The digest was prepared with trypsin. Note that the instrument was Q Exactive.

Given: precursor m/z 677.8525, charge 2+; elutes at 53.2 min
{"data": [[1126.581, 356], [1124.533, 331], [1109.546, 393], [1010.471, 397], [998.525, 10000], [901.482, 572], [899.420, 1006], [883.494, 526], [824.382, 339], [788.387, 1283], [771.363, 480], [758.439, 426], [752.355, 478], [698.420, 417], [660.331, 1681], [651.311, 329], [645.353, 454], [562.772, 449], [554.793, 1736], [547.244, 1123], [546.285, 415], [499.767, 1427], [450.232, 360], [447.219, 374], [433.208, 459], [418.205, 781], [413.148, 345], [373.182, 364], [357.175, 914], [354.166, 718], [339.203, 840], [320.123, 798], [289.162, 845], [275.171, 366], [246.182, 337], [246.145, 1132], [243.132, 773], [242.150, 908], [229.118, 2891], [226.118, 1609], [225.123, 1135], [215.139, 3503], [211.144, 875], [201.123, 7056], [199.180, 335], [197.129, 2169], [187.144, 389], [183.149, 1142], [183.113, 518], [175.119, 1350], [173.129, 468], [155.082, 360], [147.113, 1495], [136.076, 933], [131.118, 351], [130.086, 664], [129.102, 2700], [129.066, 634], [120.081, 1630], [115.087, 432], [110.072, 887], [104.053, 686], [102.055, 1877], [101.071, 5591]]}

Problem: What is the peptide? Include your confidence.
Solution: DLQPLQLEEGGR [99%]

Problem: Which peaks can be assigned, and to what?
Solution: 101.071 is Imm-Q; 102.055 is Imm-E; 175.119 is y1; 183.149 is internal PL-28; 201.123 is a2; 211.144 is internal PL; 215.139 is internal LE-28; 225.123 is internal LE-18; 226.118 is internal QP; 229.118 is b2; 242.150 is internal LQ; 243.132 is internal LE; 289.162 is y3; 339.203 is internal LQP; 357.175 is b3; 418.205 is y4; 499.767 is y9^2; 547.244 is y5; 554.793 is y10-18^2; 660.331 is y6; 771.363 is y7-17; 788.387 is y7; 901.482 is y8; 998.525 is y9; 1126.581 is y10
Probable second peptide in the scan: ETPQFTEAFER, charge 2, m/z 677.82; its peaks: 651.311 is y5; 752.355 is y6; 899.420 is y7; 1124.533 is y9